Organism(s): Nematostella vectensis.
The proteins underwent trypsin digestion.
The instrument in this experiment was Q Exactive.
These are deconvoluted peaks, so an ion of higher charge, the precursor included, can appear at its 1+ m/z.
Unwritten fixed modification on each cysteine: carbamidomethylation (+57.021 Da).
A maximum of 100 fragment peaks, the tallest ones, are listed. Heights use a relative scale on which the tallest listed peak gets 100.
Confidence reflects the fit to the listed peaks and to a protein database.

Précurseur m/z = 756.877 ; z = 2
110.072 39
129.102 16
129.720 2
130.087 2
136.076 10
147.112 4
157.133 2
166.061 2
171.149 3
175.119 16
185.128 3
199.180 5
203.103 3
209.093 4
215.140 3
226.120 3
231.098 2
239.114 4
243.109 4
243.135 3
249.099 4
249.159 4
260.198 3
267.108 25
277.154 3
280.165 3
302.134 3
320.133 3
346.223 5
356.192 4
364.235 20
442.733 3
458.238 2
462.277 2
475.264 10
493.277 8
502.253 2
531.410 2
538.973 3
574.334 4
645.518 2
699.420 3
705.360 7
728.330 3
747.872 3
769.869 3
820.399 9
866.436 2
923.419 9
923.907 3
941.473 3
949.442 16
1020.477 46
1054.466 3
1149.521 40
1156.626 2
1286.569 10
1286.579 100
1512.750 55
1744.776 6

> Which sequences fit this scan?
1. LIHEAEDMVSAAAR	99%

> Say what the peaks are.
1286.579 y12
1512.750 parent
1020.477 y10
1149.521 y11
110.072 imm. H
267.108 HE internal
364.235 b3
949.442 y9
175.119 y1
475.264 y5
820.399 y8
493.277 b4
199.180 a2
346.223 b3-H2O
249.099 HE-H2O internal
574.334 y6
239.114 HE-CO internal
747.872 parent-H2O²⁺
458.238 y5-NH3

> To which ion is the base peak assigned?
The signal at m/z 1286.579 corresponds to y12, namely the last 12 residues (HEAEDMVSAAAR), charge 1+.

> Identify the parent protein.
Arf-GAP domain-containing protein (NEMVEDRAFT_v1g241184, A7RWJ1), residues 559 to 572.